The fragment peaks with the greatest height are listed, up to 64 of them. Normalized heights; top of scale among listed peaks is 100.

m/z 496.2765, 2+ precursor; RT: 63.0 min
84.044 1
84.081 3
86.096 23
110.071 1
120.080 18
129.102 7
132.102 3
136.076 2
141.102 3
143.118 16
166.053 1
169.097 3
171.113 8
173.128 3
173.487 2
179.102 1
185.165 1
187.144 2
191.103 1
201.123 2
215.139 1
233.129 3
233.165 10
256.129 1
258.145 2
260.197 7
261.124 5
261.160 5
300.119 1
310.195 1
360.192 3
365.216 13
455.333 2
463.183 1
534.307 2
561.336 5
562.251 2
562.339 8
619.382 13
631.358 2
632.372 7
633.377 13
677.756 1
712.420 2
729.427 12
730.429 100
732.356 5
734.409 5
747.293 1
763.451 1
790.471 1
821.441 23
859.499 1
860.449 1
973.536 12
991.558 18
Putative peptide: GLSDPYVKL 0.85 or GLSDPYVKI 0.15
Modifications: none | Mass error: -0.2 ppm | Intensity explained: 30% | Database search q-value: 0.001 | Observed mass: 990.538 Da | Stretches of unproven order: G1-L2, P5-V7
Peak identities, taking the likeliest candidate: imm(K-NH3) 84.08; imm(L/I) 86.10; y1 132.10; imm(Y) 136.08; a2 143.12; b2 171.11; b3 258.15; y2 260.20; SDP internal 300.12; y5²⁺ 310.20; PYV internal 360.19; SDPY internal 463.18; y5 619.38; b7 732.36; y6 734.41; y7 821.44; b8 860.45

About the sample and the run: The sample was taken from Homo sapiens. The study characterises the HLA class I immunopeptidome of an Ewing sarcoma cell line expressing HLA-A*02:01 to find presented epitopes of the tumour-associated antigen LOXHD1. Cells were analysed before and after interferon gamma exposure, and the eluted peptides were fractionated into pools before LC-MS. Sample conditions: run type: fraction series; strain: SK-N-MC expressing HLA-A*02:01; material: cells; health: Ewing sarcoma; treatment: untreated; extract: HLA class I peptides (bb7.2 immunoprecipitation); fraction: 2. The peptides under study were measured in the absence of a protease digestion step. Acquisition instrument: Orbitrap Fusion.